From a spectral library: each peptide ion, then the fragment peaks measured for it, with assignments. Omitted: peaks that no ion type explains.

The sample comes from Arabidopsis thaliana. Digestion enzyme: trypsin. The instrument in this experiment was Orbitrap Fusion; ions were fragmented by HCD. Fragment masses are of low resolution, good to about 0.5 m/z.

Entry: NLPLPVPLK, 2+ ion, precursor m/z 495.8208
211.15	38	b2-NH3
228.14	22	b2
308.18	17	b3-NH3
325.19	7	b3
339.24	5	y3-H2O
357.32	91	y3
358.18	11	y3 iso1
382.45	24	y7^2+
553.39	100	y5
554.37	38	y5 iso1
617.41	4	b6-NH3
666.42	13	y6
667.36	7	y6 iso1
763.57	100	y7
764.49	53	y7 iso1
876.56	3	y8
Est. probability: 0.99

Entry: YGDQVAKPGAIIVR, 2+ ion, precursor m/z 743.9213
221.22	3	b2
336.13	11	b3
387.17	4	y3
427.30	4	y8^2+
436.15	8	a4
464.15	16	b4
465.04	6	b4 iso1
500.29	3	y4
535.25	15	a5
545.19	6	b5-H2O
563.15	9	b5
564.27	3	b5 iso1
576.33	9	y11^2+
634.18	23	b6
662.32	5	y13^2+
708.39	2	y7-NH3
725.43	100	y7
762.41	3	b7
853.54	24	y8
854.43	12	y8 iso1
859.40	4	b8
924.66	68	y9
925.78	22	y9 iso1
1023.61	12	y10
1312.84	2	b13
Est. probability: 0.99

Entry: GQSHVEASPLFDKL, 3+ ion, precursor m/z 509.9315
243.15	9	y2-NH3
260.19	44	y2
273.21	12	b3
366.94	100	y6^2+
375.24	42	y3
410.21	31	b4 or y7^2+
522.33	94	y4
523.25	29	y4 iso1
635.33	55	y5
638.32	48	b6
639.34	22	b6 iso1
732.45	88	y6
733.42	50	y6 iso1
796.30	89	b8
Est. probability: 0.99